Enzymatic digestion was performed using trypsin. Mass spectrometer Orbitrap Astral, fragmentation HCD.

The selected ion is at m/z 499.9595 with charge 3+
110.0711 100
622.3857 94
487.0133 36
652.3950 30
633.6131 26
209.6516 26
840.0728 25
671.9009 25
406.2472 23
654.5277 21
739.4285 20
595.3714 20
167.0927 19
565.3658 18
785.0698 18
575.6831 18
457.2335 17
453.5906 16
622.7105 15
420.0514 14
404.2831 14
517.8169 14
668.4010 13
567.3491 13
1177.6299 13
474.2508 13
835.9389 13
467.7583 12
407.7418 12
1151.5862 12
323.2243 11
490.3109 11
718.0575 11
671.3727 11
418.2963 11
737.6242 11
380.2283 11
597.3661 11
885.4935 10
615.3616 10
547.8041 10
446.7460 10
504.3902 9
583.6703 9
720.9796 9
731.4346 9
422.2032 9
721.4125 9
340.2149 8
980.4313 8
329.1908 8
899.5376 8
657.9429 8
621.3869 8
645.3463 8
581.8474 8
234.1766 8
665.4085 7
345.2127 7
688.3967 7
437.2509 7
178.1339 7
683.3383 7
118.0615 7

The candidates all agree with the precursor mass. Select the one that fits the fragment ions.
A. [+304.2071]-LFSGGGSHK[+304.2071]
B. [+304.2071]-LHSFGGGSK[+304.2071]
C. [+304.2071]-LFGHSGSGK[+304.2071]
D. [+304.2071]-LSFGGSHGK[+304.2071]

C, which is [+304.2071]-LFGHSGSGK[+304.2071].

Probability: 99%
Marked peaks:
| m/z | ion |
|---|---|
| 110.0711 | imm(H) |
| 622.3857 | b3 |
| 652.3950 | y4 |
| 739.4285 | y5 |
| 595.3714 | y3 |
| 565.3658 | b2 |
| 418.2963 | b1 |
| 380.2283 | b4++ |
| 885.4935 | b6-H2O |
| 721.4125 | y5-H2O |